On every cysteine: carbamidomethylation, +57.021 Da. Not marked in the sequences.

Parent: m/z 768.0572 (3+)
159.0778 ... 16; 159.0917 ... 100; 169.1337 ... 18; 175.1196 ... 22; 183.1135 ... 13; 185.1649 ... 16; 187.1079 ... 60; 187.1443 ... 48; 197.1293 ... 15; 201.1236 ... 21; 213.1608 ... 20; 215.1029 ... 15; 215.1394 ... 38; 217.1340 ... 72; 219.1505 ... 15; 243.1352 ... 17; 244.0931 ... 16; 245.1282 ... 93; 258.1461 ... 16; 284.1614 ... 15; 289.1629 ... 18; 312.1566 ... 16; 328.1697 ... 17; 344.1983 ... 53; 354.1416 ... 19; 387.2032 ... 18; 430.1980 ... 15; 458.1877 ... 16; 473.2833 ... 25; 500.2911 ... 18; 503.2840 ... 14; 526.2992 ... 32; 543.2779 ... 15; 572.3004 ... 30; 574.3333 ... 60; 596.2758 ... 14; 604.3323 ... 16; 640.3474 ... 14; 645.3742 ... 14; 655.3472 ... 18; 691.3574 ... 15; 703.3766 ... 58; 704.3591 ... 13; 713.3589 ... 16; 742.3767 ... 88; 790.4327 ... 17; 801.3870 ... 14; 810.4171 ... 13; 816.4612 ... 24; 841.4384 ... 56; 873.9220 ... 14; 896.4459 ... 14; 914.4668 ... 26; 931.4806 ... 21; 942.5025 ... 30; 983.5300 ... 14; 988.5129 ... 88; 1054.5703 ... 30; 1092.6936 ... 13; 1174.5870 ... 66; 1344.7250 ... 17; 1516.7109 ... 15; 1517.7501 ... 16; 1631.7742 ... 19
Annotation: 526.2992 is y(4); 655.3472 is y(5); 328.1697 is y(5)^2; 742.3767 is y(6); 841.4384 is y(7); 988.5129 is y(8); 1174.5870 is y(9); 1631.7742 is y(14); 215.1029 is b(2); 312.1566 is b(3); 258.1461 is y(2)-H2O; 187.1079 is a(2); 284.1614 is a(3); 344.1983 is internal VPF; 354.1416 is internal SEH; 159.0917 is Imm-W
Peptide: DVPFVIDGDGLWFVSEHIEK - fairly high, 90%
Modified residues: none; Theoretical neutral mass: 2301.1317 Da; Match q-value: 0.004; Measured neutral mass: 2301.150 Da

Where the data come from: The proteins had been digested by trypsin. Fragmented using HCD.